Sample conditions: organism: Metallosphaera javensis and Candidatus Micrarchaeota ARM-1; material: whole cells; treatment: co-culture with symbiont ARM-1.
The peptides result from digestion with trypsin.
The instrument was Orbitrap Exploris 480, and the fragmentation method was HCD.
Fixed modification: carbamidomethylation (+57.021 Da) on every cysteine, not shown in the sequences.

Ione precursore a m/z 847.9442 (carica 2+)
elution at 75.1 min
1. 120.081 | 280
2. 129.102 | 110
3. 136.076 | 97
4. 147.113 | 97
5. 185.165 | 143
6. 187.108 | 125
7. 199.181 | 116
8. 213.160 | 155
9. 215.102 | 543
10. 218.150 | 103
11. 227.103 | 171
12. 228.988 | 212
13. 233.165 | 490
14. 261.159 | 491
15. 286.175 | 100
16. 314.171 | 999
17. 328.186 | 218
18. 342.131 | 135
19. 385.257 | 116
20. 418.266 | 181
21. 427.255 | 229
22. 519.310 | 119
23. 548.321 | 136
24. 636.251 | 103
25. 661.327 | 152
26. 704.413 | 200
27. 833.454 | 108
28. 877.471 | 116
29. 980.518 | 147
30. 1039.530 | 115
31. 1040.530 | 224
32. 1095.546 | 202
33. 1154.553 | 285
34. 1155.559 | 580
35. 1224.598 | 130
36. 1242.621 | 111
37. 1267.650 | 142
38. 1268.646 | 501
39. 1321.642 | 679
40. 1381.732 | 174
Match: LFLPEDFEGVYPLR
ID confidence: 99%
Lower-ranked matches: none in contention
Modifications: none
Molecular formula: C82H119N17O22
Precursor error: +1.3 ppm
Bond coverage: 9 of 13
Ions assigned:
1. 120.081 | 280 [imm. F]
2. 129.102 | 110 [?]
3. 136.076 | 97 [imm. Y]
4. 147.113 | 97 [?]
5. 185.165 | 143 [?]
6. 187.108 | 125 [?]
7. 199.181 | 116 [?]
8. 213.160 | 155 [?]
9. 215.102 | 543 [?]
10. 218.150 | 103 [?]
11. 227.103 | 171 [?]
12. 228.988 | 212 [?]
13. 233.165 | 490 [a2]
14. 261.159 | 491 [b2]
15. 286.175 | 100 [?]
16. 314.171 | 999 [?]
17. 328.186 | 218 [?]
18. 342.131 | 135 [PED internal]
19. 385.257 | 116 [y3]
20. 418.266 | 181 [?]
21. 427.255 | 229 [?]
22. 519.310 | 119 [?]
23. 548.321 | 136 [y4]
24. 636.251 | 103 [?]
25. 661.327 | 152 [y11^2]
26. 704.413 | 200 [y6]
27. 833.454 | 108 [y7]
28. 877.471 | 116 [?]
29. 980.518 | 147 [y8]
30. 1039.530 | 115 [?]
31. 1040.530 | 224 [?]
32. 1095.546 | 202 [y9]
33. 1154.553 | 285 [?]
34. 1155.559 | 580 [?]
35. 1224.598 | 130 [y10]
36. 1242.621 | 111 [?]
37. 1267.650 | 142 [?]
38. 1268.646 | 501 [?]
39. 1321.642 | 679 [y11]
40. 1381.732 | 174 [?]